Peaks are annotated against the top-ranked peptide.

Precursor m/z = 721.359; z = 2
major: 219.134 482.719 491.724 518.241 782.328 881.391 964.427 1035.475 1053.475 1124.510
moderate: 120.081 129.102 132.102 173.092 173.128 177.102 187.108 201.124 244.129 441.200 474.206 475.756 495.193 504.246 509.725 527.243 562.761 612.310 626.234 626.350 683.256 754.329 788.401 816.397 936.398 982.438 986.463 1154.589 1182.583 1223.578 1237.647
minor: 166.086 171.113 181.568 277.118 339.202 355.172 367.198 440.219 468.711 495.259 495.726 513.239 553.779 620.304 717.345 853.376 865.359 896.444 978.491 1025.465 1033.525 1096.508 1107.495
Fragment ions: 132.10 y1, 171.11 int AV, 173.09 int TA, 187.11 int VS, 201.12 y2-H2O, 219.13 y2, 244.13 int TAA, 441.20 b8^2+, 482.72 b9-H2O^2+, 491.72 b9^2+, 495.19 b4, 518.24 b10-H2O^2+, 527.24 b10^2+, 562.76 b11^2+, 626.23 b5, 683.26 b6, 754.33 a7, 782.33 b7, 881.39 b8, 964.43 b9-H2O, 982.44 b9, 1035.48 b10-H2O, 1053.48 b10, 1107.50 b11-NH3, 1124.51 b11, 1223.58 b12
Top hit: NDQHMGVVTAAVSL
Certainty: near certain, 99%
Explained intensity: 66%; Bonds covered: 10 of 13; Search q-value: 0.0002; Species: Homo sapiens; Measured neutral mass: 1440.703 Da

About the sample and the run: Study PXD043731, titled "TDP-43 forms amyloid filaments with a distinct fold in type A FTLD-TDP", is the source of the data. Sample origin: Homo sapiens. Digestion was done with chymotrypsin. The spectra come from Orbitrap Eclipse, and fragmentation was by HCD.